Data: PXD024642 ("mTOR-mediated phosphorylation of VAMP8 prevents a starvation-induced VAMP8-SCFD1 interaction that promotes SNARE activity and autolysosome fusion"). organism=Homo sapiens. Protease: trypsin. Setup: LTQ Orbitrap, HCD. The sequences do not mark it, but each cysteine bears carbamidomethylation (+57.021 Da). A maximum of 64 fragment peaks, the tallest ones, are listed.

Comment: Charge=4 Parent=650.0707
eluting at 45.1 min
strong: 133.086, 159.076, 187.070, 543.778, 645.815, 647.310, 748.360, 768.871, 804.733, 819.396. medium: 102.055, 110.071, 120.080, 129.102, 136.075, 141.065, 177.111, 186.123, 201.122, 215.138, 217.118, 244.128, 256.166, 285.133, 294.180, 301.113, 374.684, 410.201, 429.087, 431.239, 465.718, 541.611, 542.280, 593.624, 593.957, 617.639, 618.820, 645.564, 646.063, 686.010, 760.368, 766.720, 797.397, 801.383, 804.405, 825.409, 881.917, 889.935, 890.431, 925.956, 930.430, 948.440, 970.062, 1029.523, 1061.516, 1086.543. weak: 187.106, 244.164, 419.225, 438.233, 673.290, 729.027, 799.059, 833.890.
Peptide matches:
  GENLEHLRNKTEDLEATSEHFK [high]
Mods: none | Chemical formula: C110H173N33O40 | Explained intensity: 61% | Taxon: Homo sapiens | Residues the ladder does not order: G1-E2, L4-D13, S18-E19, F21-K22
Fragment matches: 102.055 immonium E | 110.071 immonium H | 120.080 immonium F | 129.102 y1-H2O | 159.076 a2 | 187.070 b2 | 285.133 int(HF) | 294.180 y2 | 301.113 b3 | 374.684 y6^2+ | 410.201 y7^2+ | 431.239 y3 | 465.718 y8-H2O^2+ | 593.624 b15^3+ | 593.957 b15^3+ isotope | 645.564 precursor-H2O^4+ | 645.815 precursor-NH3^4+ | 646.063 precursor-NH3^4+ isotope | 647.310 y5 | 748.360 y6 | 768.871 b13^2+ | 801.383 y7-H2O | 804.405 y20^3+ | 804.733 y20^3+ isotope | 819.396 y7 | 825.409 b14^2+ | 889.935 b15^2+ | 930.430 y8-H2O | 948.440 y8 | 1061.516 y9